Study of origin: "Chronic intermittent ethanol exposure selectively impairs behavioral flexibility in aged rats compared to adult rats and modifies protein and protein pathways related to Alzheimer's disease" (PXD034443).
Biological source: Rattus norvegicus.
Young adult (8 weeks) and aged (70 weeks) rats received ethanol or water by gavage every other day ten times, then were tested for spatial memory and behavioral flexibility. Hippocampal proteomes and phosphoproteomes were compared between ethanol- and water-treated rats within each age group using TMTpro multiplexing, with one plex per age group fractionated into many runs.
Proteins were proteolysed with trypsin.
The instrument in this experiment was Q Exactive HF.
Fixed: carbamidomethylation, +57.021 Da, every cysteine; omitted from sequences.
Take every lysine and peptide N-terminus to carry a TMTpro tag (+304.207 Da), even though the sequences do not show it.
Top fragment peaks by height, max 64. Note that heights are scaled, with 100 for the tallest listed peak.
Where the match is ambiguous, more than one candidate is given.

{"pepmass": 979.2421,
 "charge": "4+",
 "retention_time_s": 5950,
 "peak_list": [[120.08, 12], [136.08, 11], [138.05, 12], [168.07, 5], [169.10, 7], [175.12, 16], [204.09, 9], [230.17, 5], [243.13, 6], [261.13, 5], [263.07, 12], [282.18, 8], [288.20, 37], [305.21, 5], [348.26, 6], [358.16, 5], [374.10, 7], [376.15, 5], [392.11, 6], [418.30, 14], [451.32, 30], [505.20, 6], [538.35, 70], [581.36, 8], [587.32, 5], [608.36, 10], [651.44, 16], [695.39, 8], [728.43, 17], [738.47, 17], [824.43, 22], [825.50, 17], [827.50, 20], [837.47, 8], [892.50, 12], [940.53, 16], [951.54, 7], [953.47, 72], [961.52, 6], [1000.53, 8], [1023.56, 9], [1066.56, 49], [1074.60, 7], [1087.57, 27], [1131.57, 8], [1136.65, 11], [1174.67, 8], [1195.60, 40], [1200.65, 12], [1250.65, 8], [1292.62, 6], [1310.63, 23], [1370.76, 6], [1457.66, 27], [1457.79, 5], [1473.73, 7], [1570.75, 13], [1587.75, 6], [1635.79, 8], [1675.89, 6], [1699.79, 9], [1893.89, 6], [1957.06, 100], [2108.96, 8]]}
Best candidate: TTTSEELEDM[Oxidation]LESGNPAIFASGIIM[Oxidation]DSSISK (prob. 99%)
Precursor mass error: +0.9 ppm; Intensity explained: 75%; Source protein: Syntaxin-1A (Stx1a, P32851); Protein positions: 159-189; Taxon: Rattus norvegicus; Neutral mass: 3912.939 Da; Order not fixed by the main ion series: T1-T3, S13-N15, P16-I18, F19-A20, G22-I23
Ion assignments: 451.32 y1, 538.35 y2, 651.44 y3, 738.47 y4, 825.50 y5, 940.53 y6, 1087.57 y7, 1200.65 y8, 1370.76 y10, 1457.79 y11, 1675.89 y13, 1957.06 y16, 608.36 b3, 695.39 b4, 824.43 b5, 953.47 b6, 1066.56 b7, 1195.60 b8, 1310.63 b9, 1457.66 b10, 1570.75 b11, 1699.79 b12, 1023.56 y7-CH4SO, 1136.65 y8-CH4SO, 1292.62 b9-H2O, 1635.79 b12-CH4SO, 1893.89 b15-CH4SO, 2108.96 b17-NH3, 169.10 int. PA, 243.13 int. EL, 261.13 int. M[Oxidation]L, 263.07 int. DM[Oxidation], 282.18 int. PAI, 358.16 int. LED, 374.10 int. EDM[Oxidation]-H2O, 376.15 int. DM[Oxidation]L, 392.11 int. EDM[Oxidation], 505.20 int. LEDM[Oxidation], 120.08 Imm-F, 305.21 cleaved tag